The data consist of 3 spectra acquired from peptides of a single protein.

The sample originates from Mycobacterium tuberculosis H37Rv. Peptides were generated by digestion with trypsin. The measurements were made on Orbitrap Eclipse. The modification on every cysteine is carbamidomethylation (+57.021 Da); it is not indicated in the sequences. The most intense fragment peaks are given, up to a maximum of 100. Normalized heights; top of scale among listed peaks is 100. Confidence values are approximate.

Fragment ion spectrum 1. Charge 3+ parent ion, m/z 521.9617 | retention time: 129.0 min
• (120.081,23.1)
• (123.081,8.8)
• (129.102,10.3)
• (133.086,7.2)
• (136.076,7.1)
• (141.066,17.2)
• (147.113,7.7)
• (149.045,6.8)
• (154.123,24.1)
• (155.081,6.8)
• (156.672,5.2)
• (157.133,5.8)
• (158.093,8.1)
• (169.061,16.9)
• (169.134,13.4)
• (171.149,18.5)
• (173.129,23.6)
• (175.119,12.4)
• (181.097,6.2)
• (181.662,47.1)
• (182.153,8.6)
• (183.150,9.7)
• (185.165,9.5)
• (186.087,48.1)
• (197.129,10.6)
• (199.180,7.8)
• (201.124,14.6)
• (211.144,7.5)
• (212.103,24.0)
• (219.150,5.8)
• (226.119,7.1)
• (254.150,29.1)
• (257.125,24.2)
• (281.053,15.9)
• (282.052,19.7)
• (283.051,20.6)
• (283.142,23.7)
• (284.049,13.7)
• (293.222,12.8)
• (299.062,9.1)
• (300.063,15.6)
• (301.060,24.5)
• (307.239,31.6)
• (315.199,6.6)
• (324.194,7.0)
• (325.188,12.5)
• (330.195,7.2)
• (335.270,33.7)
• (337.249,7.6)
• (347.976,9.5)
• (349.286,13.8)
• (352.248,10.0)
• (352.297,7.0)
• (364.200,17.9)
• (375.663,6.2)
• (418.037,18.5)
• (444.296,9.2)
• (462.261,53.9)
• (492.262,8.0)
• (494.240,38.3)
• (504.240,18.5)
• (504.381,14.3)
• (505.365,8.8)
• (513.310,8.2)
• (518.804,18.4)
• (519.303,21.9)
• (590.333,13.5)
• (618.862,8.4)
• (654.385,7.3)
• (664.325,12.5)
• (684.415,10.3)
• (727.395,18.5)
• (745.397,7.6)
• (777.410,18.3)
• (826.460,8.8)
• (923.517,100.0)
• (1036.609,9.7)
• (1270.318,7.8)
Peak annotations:
m/z 147.113: y(1)
m/z 519.303: y(4)
m/z 590.333: y(5)
m/z 727.395: y(6)
m/z 364.200: y(6)^2
m/z 826.460: y(7)
m/z 923.517: y(8)
m/z 462.261: y(8)^2
m/z 1036.609: y(9)
m/z 518.804: y(9)^2
m/z 618.862: y(11)^2
m/z 654.385: y(12)^2
m/z 186.087: b(2)
m/z 257.125: b(3)
m/z 129.102: y(1)-18
m/z 169.061: b(2)-17
m/z 158.093: a(2)
m/z 664.325: PVHAMQ internal
Sequences that fit:
#1 ANAASLLPVHAMQIK [0.99]

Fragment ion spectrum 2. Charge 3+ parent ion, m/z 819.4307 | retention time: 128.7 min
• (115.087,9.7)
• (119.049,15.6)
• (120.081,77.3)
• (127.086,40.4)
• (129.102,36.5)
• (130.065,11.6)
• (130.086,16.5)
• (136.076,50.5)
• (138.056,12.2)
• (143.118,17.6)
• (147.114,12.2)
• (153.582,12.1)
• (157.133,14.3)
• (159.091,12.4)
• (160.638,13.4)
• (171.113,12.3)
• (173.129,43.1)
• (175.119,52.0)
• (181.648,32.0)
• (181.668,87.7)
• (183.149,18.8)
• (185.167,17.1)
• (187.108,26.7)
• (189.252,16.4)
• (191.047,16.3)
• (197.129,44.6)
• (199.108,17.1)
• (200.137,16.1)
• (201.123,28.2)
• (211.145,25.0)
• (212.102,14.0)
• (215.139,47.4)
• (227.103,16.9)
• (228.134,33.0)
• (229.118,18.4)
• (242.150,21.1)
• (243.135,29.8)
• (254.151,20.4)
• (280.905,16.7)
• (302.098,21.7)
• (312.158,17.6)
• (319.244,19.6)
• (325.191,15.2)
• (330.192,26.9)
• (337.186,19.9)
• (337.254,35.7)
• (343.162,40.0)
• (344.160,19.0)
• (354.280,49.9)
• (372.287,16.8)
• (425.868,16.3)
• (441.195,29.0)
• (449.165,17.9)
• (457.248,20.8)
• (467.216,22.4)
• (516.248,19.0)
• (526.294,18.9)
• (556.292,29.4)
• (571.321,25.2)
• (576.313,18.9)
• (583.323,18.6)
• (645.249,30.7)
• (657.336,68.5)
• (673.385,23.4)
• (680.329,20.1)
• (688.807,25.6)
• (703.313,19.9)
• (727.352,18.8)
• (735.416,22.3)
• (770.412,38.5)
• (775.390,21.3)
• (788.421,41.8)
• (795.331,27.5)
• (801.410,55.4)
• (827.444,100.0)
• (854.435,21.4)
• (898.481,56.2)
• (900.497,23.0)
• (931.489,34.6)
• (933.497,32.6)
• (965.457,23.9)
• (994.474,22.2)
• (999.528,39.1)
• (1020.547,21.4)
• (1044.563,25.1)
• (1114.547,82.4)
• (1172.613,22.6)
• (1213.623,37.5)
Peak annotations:
m/z 175.119: y(1)
m/z 556.292: y(4)
m/z 657.336: y(5)
m/z 827.444: y(7)
m/z 898.481: y(8)
m/z 999.528: y(9)
m/z 1114.547: y(10)
m/z 1213.623: y(11)
m/z 243.135: b(2)
m/z 788.421: b(7)
m/z 526.294: b(5)-18
m/z 215.139: a(2)
m/z 242.150: AGI internal
m/z 343.162: IND internal
m/z 120.081: imm F
m/z 136.076: imm Y
Sequences that fit:
#1 EIVTTMLINDLVDTAGITYAFR [0.99]

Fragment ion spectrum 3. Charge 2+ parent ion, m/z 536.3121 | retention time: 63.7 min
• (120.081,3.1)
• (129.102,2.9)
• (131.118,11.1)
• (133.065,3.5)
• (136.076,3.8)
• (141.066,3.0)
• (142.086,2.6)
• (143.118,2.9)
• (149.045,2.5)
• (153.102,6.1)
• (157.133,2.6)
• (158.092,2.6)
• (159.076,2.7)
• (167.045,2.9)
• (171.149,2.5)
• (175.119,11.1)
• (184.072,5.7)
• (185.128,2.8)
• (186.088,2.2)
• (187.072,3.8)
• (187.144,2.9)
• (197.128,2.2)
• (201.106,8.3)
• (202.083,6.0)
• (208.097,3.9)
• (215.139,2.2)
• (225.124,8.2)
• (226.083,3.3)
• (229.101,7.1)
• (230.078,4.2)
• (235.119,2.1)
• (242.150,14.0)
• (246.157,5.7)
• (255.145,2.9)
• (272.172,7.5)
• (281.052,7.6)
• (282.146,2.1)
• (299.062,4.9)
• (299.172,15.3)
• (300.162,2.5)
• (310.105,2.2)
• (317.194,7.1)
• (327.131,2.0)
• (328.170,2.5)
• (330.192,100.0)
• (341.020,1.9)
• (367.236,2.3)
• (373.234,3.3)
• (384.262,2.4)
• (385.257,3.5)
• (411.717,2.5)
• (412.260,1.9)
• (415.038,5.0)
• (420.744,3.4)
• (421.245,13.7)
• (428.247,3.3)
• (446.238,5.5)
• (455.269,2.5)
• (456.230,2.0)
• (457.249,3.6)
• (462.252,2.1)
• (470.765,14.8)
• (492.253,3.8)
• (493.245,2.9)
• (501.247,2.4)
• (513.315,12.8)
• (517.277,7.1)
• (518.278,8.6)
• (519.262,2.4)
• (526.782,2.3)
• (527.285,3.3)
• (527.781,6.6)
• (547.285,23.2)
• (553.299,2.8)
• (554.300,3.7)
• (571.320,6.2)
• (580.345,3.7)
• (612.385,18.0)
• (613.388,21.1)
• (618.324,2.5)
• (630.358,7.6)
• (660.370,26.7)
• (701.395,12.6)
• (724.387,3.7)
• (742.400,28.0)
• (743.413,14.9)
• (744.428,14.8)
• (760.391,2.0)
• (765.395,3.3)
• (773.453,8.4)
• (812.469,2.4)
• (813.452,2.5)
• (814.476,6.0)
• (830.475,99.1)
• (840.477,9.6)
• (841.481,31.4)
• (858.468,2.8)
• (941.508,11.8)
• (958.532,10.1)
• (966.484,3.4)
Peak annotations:
m/z 175.119: y(1)
m/z 246.157: y(2)
m/z 317.194: y(3)
m/z 446.238: y(4)
m/z 547.285: y(5)
m/z 660.370: y(6)
m/z 773.453: y(7)
m/z 830.475: y(8)
m/z 958.532: y(9)
m/z 242.150: b(2)
m/z 299.172: b(3)
m/z 412.260: b(4)
m/z 158.092: y(1)-17
m/z 812.469: y(8)-18
m/z 813.452: y(8)-17
m/z 941.508: y(9)-17
m/z 470.765: y(9)-18^2
m/z 225.124: b(2)-17
m/z 282.146: b(3)-17
m/z 384.262: a(4)
Sequences that fit:
#1 IQGLLTEAAR [0.99]
Probable second peptide in the scan: NDPMVQIPR, 2+, precursor 535.28. Ions: b(2) 230.078, y(2) 272.172, b(3) 327.131, y(3) 385.257, y(4) 513.315, y(5) 612.385, y(7) 840.477

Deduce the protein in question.
NAD-specific glutamate dehydrogenase (gdh, O53203).